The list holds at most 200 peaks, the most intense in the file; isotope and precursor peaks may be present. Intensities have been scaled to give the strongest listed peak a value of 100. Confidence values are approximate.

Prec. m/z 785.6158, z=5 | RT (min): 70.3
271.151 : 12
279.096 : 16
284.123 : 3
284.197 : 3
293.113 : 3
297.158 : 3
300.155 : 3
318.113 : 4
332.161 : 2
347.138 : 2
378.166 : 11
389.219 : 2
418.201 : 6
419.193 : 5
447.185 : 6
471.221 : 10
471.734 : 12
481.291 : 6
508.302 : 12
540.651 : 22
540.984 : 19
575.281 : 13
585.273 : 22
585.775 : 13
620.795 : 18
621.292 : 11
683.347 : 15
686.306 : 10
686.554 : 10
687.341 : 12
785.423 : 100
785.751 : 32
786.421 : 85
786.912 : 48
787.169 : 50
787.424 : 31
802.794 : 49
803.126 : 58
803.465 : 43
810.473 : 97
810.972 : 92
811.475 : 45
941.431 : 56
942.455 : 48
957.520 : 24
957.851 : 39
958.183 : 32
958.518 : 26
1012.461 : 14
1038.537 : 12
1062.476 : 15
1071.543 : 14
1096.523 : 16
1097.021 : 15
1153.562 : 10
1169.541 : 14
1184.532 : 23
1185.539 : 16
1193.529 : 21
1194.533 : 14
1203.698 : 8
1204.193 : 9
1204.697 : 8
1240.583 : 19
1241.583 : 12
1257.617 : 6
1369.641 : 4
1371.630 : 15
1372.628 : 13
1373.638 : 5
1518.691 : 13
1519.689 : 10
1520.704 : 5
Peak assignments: 508.302 (y14+++) | 810.473 (y15++ +P) | 540.651 (y15+++) | 1203.698 (y22++) | 802.794 (y22+++) | 957.520 (y26+++) | 271.151 (b2 +NR) | 481.291 (b4 +PL) | 683.347 (b6 +SD) | 941.431 (b8 +EE) | 471.221 (b8++) | 1169.541 (b10 +LD) | 585.273 (b10++) | 1240.583 (b11 +A) | 620.795 (b11++) | 1371.630 (b12 +M) | 686.306 (b12++) | 1518.691 (b13 +F) | 1096.523 (b19++) | 284.123 (int. PEG) | 300.155 (int. LDA) | 318.113 (int. DAM) | 447.185 (int. PEGY) | 575.281 (int. PEGYK) | 540.984 (y15+++ 13C) | 585.775 (b10++ 13C) | 621.292 (b11++ 13C) | 803.126 (y22+++ 13C) | 803.465 (y22+++ 13C2) | 810.972 (y15++ 13C) | 811.475 (y15++ 13C2) | 957.851 (y26+++ 13C) | 958.183 (y26+++ 13C2) | 958.518 (y26+++ 13C3) | 1097.021 (b19++ 13C) | 1204.193 (y22++ 13C) | 1204.697 (y22++ 13C2) | 1241.583 (b11 13C) | 1372.628 (b12 13C) | 1373.638 (b12 13C2) | 1519.689 (b13 13C) | 1520.704 (b13 13C2)
Match: NRPLSDEELDAMFPEGYKVLPPPAGYVPIRTPARK (90%)
PTMs: none
Molecular formula: C178H279N47O51S
Intensity explained: 60%
Backbone bonds with an ion: 12 of 34
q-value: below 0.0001
Protein: Splicing factor 3B subunit 1 (Sf3b1, Q99NB9)
Protein's organism: Mus musculus
Neutral mass: 3923.043 Da

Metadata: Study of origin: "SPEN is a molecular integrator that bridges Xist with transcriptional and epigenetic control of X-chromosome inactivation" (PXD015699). Origin (species): Mus musculus. Sample conditions: material: nuclear extract; extract: GFP-trap immunoprecipitate. The proteins were cleaved with trypsin. Note that the data were acquired on Q Exactive HF-X with HCD fragmentation.